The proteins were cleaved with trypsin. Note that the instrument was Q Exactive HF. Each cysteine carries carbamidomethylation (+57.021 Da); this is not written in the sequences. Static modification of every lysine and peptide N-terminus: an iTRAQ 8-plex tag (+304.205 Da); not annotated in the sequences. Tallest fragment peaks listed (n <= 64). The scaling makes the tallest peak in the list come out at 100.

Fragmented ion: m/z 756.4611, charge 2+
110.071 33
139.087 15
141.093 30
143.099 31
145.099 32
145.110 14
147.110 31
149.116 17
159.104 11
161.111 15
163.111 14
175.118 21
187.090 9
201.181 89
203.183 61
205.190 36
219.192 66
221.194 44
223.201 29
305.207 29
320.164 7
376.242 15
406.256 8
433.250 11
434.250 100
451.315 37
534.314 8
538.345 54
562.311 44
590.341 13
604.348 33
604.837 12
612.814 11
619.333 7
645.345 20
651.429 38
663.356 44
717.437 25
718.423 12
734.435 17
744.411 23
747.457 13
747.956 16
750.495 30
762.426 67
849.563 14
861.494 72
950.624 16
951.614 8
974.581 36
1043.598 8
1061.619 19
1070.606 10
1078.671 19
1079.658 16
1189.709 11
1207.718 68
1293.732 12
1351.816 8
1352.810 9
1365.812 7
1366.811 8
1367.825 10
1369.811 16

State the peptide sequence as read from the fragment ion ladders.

The precursor at m/z 756.4611, charge 2+, has a neutral mass of 1510.908 Da.

The y series is read from the C-terminus and starts from water plus a proton (19.018):
y1 451.315: +432.297 = K(+304.21)
y2 538.345: +87.030 = S
y3 651.429: +113.084 = L/I
y4 750.495: +99.066 = V
y5 849.563: +99.068 = V
y6 950.624: +101.061 = T
y7 1078.671: +128.047 = Q
From: last y ion; to: whole peptide (MH+); difference: 433.24 = E with the terminal +304.21

With a proton (1.007) as the starting point, the b ladder from the N-terminus reads:
b1 434.250: +433.243 = E with the terminal +304.21
b2 562.311: +128.061 = Q
b3 663.356: +101.045 = T
b4 762.426: +99.070 = V
b5 861.494: +99.068 = V
b6 974.581: +113.087 = L/I
b7 1061.619: +87.038 = S
Spacing between the final b ion and MH+ minus water: 432.29 = K(+304.21)

The matching sequence is EQTVVLSK, which has a calculated mass of 1510.918 Da. The steps do not tell L from I, so the letters chosen there are not shown by the ladders.

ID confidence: confident
Peaks accounted for: 406.256: a1, 434.250: b1, 451.315: y1, 534.314: a2, 538.345: y2, 562.311: b2, 645.345: b3-H2O, 651.429: y3, 663.356: b3, 734.435: a4, 744.411: b4-H2O, 747.457: precursor-H2O^2, 747.956: precursor-NH3^2, 750.495: y4, 762.426: b4, 849.563: y5, 861.494: b5, 950.624: y6, 974.581: b6, 1043.598: b7-H2O, 1061.619: b7, 1078.671: y7